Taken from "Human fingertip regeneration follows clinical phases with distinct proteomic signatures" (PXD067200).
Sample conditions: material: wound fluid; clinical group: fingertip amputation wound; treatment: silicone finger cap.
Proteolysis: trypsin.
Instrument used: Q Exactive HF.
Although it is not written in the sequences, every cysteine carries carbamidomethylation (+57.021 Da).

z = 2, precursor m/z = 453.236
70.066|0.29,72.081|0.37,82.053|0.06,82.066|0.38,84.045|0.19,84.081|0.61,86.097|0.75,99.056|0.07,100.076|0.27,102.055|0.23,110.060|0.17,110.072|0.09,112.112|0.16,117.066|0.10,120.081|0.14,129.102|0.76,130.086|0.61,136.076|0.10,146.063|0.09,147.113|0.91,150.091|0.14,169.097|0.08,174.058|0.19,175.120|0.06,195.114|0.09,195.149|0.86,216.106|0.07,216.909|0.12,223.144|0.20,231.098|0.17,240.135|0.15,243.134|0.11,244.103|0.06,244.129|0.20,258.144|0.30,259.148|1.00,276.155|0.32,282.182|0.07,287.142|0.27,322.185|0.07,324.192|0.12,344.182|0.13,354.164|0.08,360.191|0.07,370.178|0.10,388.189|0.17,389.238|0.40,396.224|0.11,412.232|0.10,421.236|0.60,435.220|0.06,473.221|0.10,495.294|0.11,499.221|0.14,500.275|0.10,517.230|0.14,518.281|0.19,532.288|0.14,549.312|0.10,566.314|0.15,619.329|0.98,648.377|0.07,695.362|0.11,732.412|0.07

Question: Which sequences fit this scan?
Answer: (+42.01)-MLTELEK (confident, 99%)

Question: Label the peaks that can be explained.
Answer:
- 84.05: imm. E-18
- 84.08: imm. K-17
- 86.10: imm. L/I
- 102.06: imm. E
- 129.10: y1-18
- 130.09: y1-17
- 146.06: a1
- 147.11: y1
- 174.06: b1
- 231.10: int(TE)
- 243.13: int(EL)
- 258.14: y2-18
- 259.15: a2
- 276.16: y2
- 287.14: b2
- 344.18: int(LTE)
- 360.19: a3
- 370.18: b3-18
- 388.19: b3
- 389.24: y3
- 473.22: int(TELE)
- 499.22: b4-18
- 500.28: y4-18
- 517.23: b4
- 518.28: y4
- 619.33: y5
- 732.41: y6

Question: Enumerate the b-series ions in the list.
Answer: b1, b2, b3 and b4.